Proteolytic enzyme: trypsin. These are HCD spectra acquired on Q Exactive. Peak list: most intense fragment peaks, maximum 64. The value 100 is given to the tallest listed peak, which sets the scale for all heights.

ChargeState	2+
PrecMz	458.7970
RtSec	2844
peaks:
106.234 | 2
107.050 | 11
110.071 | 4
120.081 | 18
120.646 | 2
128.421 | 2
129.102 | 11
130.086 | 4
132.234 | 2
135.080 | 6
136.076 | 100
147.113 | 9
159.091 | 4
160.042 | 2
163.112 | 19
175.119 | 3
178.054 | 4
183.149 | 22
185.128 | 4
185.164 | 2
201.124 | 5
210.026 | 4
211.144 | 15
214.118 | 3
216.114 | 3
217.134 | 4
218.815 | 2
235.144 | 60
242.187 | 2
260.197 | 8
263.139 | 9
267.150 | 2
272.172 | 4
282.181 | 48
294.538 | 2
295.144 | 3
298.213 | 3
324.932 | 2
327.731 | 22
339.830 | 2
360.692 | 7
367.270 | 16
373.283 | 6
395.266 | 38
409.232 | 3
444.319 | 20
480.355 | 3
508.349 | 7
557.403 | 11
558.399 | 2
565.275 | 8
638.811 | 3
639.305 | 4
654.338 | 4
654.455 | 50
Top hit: VYPIAIIK (prob. 0.95)
Mods: none
Bonds covered: 6 of 7
Neutral mass: 915.579 Da
Order not fixed by the main ion series: V1-Y2
Peak annotations: 129.102: y1-H2O, 130.086: y1-NH3, 136.076: immonium Y, 147.113: y1, 183.149: internal PI-CO, 185.128: internal IA, 211.144: internal PI, 235.144: a2, 242.187: y2-H2O, 260.197: y2, 263.139: b2, 282.181: internal PIA, 298.213: internal IAI, 327.731: y6(2+), 373.283: y3, 395.266: internal PIAI, 444.319: y4, 508.349: internal PIAII, 557.403: y5, 654.455: y6